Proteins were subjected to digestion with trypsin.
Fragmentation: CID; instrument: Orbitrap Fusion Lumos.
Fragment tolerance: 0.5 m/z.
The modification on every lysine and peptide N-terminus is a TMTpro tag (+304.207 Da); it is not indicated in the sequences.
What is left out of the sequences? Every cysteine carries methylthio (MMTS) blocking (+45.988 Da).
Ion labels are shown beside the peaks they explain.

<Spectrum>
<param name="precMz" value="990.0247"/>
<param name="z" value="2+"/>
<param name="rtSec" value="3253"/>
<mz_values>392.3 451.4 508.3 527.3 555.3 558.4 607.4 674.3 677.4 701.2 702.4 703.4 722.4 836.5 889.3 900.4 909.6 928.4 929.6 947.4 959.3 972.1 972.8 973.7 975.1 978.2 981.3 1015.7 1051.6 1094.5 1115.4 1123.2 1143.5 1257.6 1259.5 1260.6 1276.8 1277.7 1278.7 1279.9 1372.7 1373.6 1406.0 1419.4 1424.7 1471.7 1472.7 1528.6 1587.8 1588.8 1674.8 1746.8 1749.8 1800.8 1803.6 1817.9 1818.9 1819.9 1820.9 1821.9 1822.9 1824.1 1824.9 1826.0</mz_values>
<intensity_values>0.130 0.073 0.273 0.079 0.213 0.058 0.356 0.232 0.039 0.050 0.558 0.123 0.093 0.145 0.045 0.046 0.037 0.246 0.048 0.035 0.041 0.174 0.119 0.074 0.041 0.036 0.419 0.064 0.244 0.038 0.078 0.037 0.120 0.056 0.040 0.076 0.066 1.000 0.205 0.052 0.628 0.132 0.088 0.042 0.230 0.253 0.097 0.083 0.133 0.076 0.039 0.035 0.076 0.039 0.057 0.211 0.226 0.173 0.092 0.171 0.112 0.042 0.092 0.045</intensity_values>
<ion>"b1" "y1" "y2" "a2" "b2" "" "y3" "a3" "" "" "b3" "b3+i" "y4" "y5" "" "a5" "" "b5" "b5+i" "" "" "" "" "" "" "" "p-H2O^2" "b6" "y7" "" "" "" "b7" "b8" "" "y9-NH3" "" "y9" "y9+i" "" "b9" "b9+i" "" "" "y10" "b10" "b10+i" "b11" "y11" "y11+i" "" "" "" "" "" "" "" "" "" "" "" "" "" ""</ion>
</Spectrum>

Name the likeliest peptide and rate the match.
1. SYFPESQNDVGK	almost certain